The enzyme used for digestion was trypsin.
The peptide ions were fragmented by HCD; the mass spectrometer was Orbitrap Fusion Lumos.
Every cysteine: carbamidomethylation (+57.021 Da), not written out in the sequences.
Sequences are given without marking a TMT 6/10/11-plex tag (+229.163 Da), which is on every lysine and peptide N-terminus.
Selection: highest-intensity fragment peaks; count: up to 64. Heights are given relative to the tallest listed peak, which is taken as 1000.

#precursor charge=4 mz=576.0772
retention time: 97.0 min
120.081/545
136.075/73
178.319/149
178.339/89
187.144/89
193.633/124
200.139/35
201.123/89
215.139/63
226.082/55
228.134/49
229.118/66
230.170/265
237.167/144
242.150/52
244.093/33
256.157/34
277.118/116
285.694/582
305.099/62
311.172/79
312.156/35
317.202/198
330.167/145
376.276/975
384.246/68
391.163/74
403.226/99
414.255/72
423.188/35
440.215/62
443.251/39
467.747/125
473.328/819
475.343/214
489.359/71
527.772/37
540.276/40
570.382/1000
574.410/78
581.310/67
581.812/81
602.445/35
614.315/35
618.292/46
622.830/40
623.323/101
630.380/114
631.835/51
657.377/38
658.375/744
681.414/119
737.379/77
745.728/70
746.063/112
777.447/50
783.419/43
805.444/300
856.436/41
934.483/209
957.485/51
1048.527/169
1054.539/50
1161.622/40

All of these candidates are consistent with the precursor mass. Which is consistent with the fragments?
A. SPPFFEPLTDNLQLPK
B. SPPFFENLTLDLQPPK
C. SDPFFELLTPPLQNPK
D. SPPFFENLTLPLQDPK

Answer B: SPPFFENLTLDLQPPK. b and y ions matched: 8 for A, 12 for B, 4 for C and 10 for D.

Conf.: 0.99
Assigned peaks:
376.276 → y1+
473.328 → y2+
237.167 → y2++
570.382 → y3+
285.694 → y3++
317.202 → b1+
414.255 → b2+
658.375 → b4+
805.444 → b5+
934.483 → b6+
1048.527 → b7+
1161.622 → b8+
681.414 → y4-NH3+
630.380 → a4+
777.447 → a5+
187.144 → int(LT-CO)
200.139 → int(NL-CO)
201.123 → int(LD-CO)
215.139 → int(LT)
226.082 → int(EN-H2O)
228.134 → int(NL)
229.118 → int(LD)
242.150 → int(LQ)
244.093 → int(EN)
277.118 → int(FE)
312.156 → int(TLD-H2O)
330.167 → int(TLD)
391.163 → int(FEN)
443.251 → int(LTLD)
618.292 → int(PPFFE)
120.081 → F immonium
230.170 → cleaved tag